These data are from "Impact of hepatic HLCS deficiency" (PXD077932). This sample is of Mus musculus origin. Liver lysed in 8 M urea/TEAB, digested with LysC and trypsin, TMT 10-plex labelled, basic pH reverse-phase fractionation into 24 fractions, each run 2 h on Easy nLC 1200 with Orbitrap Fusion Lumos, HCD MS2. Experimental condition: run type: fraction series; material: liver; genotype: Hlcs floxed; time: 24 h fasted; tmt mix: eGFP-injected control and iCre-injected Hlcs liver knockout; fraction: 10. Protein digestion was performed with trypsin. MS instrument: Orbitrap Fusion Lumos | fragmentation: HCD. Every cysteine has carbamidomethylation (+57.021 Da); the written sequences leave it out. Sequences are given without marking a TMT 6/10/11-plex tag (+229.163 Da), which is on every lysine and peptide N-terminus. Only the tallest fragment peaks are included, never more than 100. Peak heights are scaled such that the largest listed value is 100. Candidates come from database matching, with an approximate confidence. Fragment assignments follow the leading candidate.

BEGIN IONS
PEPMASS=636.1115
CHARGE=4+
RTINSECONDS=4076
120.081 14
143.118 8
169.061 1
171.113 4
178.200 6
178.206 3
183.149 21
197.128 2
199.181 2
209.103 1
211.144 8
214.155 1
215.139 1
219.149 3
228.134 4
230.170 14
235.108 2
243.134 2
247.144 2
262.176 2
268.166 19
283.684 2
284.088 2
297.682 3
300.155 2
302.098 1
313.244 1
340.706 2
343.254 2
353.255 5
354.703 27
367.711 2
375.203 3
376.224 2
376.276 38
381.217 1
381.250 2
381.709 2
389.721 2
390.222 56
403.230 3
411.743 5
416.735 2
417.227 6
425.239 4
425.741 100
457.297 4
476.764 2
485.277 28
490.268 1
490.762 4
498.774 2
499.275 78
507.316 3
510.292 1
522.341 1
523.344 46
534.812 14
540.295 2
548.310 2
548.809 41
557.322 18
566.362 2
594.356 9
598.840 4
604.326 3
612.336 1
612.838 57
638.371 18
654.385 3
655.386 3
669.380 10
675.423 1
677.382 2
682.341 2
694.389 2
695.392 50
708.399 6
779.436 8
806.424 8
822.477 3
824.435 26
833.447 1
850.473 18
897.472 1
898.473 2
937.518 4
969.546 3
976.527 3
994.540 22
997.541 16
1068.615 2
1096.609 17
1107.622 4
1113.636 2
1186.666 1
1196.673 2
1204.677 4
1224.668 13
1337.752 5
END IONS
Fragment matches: Imm-F at 120.081, internal IG-CO at 143.118, internal IG at 171.113, internal IP-CO at 183.149, internal IP at 211.144, internal LE-CO at 215.139, internal FV-CO at 219.149, internal VQ at 228.134, intact tag at 230.170, internal LE at 243.134, internal FV at 247.144, y(2)++ at 262.176, internal PIG at 268.166, internal EGD-H2O at 284.088, b(3)++ at 297.682, internal GLE at 300.155, internal EGD at 302.098, b(1) at 343.254, b(4)++ at 354.703, internal FVQ at 375.203, y(1) at 376.276, b(5)-H2O++ at 381.217, internal IPIG at 381.250, b(5)-NH3++ at 381.709, b(5)++ at 390.222, b(6)-H2O++ at 416.735, b(6)-NH3++ at 417.227, b(6)++ at 425.741, b(2) at 457.297, b(7)-H2O++ at 490.268, b(7)-NH3++ at 490.762, b(7)++ at 499.275, internal PIGLE at 510.292, y(2) at 523.344, b(8)-NH3++ at 540.295, b(8)++ at 548.809, a(3) at 566.362, b(3) at 594.356, b(9)-NH3++ at 604.326, b(9)++ at 612.838, y(3) at 638.371, b(10)++ at 669.380, y(4)-H2O at 677.382, y(4) at 695.392, b(4) at 708.399, b(5) at 779.436, y(5)-H2O at 806.424, a(6) at 822.477, y(5) at 824.435, b(6)-NH3 at 833.447, b(6) at 850.473, y(6) at 937.518, a(7) at 969.546, y(7)-H2O at 976.527, y(7) at 994.540, b(7) at 997.541, a(8) at 1068.615, b(8) at 1096.609, y(8) at 1107.622, y(9)-H2O at 1186.666, a(9) at 1196.673, y(9) at 1204.677, b(9) at 1224.668, b(10) at 1337.752
Match: LNHNAAFVQIPIGLEGDFK [confident]
Chemical formula: C112[13C]8H187N27[15N]2O31; Precursor mass error: +0.5 ppm; Bonds covered: 18 of 18; Protein: Elongation factor G, mitochondrial (Gfm1, Q8K0D5); Residues: 195-213; Taxon: Mus musculus; Neutral mass: 2540.417 Da; Order not fixed by the main ion series: none